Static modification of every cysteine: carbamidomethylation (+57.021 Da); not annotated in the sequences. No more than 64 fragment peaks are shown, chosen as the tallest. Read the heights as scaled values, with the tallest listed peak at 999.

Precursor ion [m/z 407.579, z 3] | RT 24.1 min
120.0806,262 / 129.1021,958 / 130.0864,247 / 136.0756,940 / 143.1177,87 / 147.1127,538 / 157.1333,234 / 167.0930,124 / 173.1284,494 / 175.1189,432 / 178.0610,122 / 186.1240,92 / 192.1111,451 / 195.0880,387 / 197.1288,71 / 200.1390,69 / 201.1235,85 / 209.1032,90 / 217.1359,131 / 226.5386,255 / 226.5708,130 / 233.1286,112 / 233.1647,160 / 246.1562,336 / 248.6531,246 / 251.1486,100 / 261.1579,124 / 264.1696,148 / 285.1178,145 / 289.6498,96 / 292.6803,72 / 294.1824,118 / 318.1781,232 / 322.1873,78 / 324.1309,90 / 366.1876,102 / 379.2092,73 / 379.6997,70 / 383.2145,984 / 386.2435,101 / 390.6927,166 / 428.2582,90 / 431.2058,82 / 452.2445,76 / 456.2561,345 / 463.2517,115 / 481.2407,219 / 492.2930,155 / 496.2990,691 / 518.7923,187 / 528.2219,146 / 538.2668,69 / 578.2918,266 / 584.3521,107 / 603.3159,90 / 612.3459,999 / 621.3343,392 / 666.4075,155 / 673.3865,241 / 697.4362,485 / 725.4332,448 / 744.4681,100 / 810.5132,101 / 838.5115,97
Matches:
* LRGEVGIIHAR - 0.99
Molecular formula: C53H93N19O14
Calculated mass: 1219.7149 Da
Intensity explained: 39%
Cleavages seen: 7 of 10
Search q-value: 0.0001
Protein match: Glutamine amidotransferase (Ferpe_0421, H9UAL8)
Protein positions: 70-80
Peak identities:
175.1189 y1
192.1111 y3 2+
246.1562 y2
248.6531 y4 2+
322.1873 int. IHA
366.1876 y3-NH3
383.2145 y3
428.2582 a4
456.2561 b4
496.2990 y4
584.3521 a6
612.3459 b6
666.4075 y6
697.4362 a7
725.4332 b7
838.5115 b8

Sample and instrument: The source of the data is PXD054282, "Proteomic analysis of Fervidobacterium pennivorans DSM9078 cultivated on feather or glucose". Derived from Fervidobacterium pennivorans DSM 9078. Sample conditions: strain: DSM 9078; genome: CP003260. The protease here was trypsin. These spectra were measured on Orbitrap Exploris 480.